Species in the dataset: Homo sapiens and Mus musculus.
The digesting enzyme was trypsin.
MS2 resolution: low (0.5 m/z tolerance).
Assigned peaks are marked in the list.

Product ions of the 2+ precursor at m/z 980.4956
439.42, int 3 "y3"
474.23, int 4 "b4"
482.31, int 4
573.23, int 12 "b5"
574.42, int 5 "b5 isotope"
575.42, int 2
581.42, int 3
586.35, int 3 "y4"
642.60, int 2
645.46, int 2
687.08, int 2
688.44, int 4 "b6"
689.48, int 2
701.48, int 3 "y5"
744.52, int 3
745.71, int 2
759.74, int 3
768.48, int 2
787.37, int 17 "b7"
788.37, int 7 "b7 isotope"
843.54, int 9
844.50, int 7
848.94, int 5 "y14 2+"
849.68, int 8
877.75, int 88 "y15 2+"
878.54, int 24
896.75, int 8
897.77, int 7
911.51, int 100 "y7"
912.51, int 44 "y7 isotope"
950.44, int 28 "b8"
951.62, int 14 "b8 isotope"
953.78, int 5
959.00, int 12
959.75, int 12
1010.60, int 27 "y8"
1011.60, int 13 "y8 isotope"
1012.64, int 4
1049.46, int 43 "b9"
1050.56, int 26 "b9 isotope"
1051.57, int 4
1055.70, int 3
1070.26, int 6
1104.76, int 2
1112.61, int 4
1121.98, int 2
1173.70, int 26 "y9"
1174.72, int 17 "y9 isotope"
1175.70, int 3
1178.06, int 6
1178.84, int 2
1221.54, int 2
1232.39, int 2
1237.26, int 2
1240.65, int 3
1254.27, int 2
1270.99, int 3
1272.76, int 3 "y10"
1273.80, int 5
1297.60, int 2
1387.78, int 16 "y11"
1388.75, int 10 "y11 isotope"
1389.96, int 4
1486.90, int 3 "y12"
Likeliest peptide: [Carbamyl]-YGPIVDVYVPLDFYTR (prob. 90%)
Mods: carbamylation on the N-terminus; Molecular formula: C94H134N20O26; Bonds covered: 11 of 15; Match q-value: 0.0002; Order taken from the database: P3-I4, P10-L11, Y14-R16